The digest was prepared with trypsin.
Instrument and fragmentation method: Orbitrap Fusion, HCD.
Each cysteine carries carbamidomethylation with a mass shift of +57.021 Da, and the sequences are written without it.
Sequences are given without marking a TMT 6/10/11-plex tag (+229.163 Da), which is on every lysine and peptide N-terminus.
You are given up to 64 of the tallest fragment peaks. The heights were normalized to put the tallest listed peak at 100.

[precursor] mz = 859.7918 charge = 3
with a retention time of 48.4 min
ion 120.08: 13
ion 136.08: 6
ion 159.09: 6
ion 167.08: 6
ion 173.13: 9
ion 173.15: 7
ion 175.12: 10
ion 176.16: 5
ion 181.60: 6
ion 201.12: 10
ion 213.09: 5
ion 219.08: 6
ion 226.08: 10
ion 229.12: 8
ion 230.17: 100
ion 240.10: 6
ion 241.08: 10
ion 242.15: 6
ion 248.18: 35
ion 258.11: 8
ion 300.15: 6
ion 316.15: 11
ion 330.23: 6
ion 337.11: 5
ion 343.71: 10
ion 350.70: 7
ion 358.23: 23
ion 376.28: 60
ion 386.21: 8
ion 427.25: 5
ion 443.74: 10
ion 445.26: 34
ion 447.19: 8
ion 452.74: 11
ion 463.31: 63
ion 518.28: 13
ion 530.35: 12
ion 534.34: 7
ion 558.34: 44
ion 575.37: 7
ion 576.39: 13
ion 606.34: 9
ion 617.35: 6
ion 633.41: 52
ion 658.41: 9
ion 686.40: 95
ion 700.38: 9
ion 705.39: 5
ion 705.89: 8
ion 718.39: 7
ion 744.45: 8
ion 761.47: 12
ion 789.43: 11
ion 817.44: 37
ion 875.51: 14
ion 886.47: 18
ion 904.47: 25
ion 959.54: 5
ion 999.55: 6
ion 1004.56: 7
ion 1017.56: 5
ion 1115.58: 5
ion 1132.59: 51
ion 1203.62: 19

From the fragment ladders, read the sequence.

Charge 3+ and m/z 859.7918 put the neutral mass of the precursor at 2576.354 Da.

Here is the y series, read from the C-terminus and starting from water plus a proton (19.018):
y1 376.28: +357.26 = K(+229.16)
y2 463.31: +87.03 = S
y3 576.39: +113.08 = L/I
y4 633.41: +57.02 = G
y5 761.47: +128.06 = Q
y6 875.51: +114.04 = N
y7 1004.56: +129.05 = E
End of the y ladder to MH+: 1572.80 = an unread stretch

b ions read from the N-terminal end; the starting point is a proton (1.007):
b1 358.23: +357.22 = Q with the terminal +229.16
b2 445.26: +87.03 = S
b3 558.34: +113.08 = L/I
b4 686.40: +128.06 = Q
b5 817.44: +131.04 = M
b6 904.47: +87.03 = S
b7 1017.56: +113.09 = L/I
b8 1132.59: +115.03 = D
b9 1203.62: +71.03 = A

b 1203.62 plus y 1004.56 differs from the neutral mass plus two protons by 370.19 = an unread stretch

Putting the steps together: QSLQMSLDA<gap 370.19>ENQGLSK. This is not a full sequence. Read L as L or I.

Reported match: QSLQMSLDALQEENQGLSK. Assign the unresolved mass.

370.19 = LQE (calculated 370.185)
The peptide's calculated mass is 2576.352 Da.

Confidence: very high, 99%
Interpreted peaks: [(173.13, "internal-SL-CO"), (201.12, "internal-SL"), (219.08, "internal-MS"), (229.12, "internal-LD"), (230.17, "cleaved tag"), (240.10, "internal-QE-H2O"), (242.15, "internal-LQ"), (258.11, "internal-QE"), (300.15, "internal-LDA"), (316.15, "internal-SLD"), (330.23, "a1+"), (358.23, "b1+"), (376.28, "y1+"), (427.25, "b2-H2O+"), (445.26, "b2+"), (447.19, "internal-MSLD"), (463.31, "y2+"), (530.35, "a3+"), (558.34, "b3+"), (576.39, "y3+"), (633.41, "y4+"), (658.41, "a4+"), (686.40, "b4+"), (744.45, "y5-NH3+"), (761.47, "y5+"), (817.44, "b5+"), (875.51, "y6+"), (886.47, "b6-H2O+"), (904.47, "b6+"), (999.55, "b7-H2O+"), (1004.56, "y7+"), (1017.56, "b7+"), (1132.59, "b8+"), (1203.62, "b9+")]